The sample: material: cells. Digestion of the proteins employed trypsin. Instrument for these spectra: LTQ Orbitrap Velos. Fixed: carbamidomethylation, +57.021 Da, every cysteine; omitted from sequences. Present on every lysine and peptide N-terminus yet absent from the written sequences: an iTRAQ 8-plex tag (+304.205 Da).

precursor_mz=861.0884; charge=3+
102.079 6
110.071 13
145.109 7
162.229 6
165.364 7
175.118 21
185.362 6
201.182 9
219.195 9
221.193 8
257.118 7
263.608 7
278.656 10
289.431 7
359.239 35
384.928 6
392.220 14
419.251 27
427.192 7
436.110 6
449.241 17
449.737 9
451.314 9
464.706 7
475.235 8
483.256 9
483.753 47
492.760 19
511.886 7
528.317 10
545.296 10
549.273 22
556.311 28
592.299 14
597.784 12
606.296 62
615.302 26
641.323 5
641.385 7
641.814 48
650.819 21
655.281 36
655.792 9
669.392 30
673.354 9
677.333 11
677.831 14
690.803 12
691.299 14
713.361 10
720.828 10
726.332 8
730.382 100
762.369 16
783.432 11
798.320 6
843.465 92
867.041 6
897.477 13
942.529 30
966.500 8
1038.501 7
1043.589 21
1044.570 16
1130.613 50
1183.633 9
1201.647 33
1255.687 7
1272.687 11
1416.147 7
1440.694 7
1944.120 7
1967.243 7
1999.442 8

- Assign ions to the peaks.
  175.12 (y1 +R); 359.24 (y3 +AI); 545.30 (y5 +AD); 673.35 (y6 +Q); 730.38 (y7 +G); 843.47 (y8 +I); 942.53 (y9 +V); 1043.59 (y10 +T); 1130.61 (y11 +S); 1201.65 (y12 +A); 1272.69 (y13 +A); 419.25 (b1 +N); 556.31 (b2 +H); 278.66 (b2^2+); 669.39 (b3 +I); 783.43 (b4 +N); 392.22 (b4^2+); 897.48 (b5 +N); 449.24 (b5^2+); 655.28 (b8^2+ +S(+79.97)MN); 690.80 (b9^2+ +A); 726.33 (b10^2+ +A); 713.36 (y7-NH3); 1183.63 (y12-H2O); 966.50 (b6-H3PO4); 483.75 (b6-H3PO4^2+); 549.27 (b7-H3PO4^2+); 606.30 (b8-H3PO4^2+); 641.81 (b9-H3PO4^2+); 677.33 (b10-H3PO4^2+); 1440.69 (b11-H3PO4); 528.32 (a2); 110.07 (Imm-H); 677.83 (b10-H3PO4^2+ isotope); 691.30 (b9^2+ isotope)

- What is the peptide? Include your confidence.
    NHINNS(+79.97)MNAASTVIGQADAIR	confident

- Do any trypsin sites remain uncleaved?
  No missed cleavages.